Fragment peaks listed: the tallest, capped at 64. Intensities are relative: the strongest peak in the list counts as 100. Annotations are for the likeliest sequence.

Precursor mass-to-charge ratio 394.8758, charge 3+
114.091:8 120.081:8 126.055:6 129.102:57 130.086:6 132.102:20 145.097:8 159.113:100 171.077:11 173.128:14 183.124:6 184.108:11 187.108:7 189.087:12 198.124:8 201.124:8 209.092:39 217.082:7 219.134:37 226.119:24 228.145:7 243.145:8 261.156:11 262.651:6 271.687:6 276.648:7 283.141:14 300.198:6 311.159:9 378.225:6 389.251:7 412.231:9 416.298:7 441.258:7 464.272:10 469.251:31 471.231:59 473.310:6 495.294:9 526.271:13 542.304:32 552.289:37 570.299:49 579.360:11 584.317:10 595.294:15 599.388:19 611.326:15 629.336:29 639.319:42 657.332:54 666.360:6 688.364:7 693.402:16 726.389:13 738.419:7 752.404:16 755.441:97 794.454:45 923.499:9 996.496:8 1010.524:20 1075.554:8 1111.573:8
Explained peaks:
- 416.298: y3
- 579.360: y4
- 693.402: y5
- 794.454: y6
- 923.499: y7
- 1010.524: y8
- 1111.573: y9
- 129.102: y1-H2O
- 130.086: y1-NH3
- 145.097: a2
Best hit: ATSETNYIRK
Probability correct: 0.90
Modifications: none
Calculated monoisotopic mass: 1181.6041 Da
Precursor error: +1.3 ppm
Organism: Homo sapiens

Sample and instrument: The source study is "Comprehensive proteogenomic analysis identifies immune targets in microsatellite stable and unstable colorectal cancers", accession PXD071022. Species sampled: Homo sapiens. Sample conditions: material: primary tumor tissue (colon); clinical group: colorectal adenocarcinoma; extract: HLA class I peptides (W6/32 immunoprecipitation). No protease step here; the peptides were measured undigested. Data acquired on Orbitrap Ascend.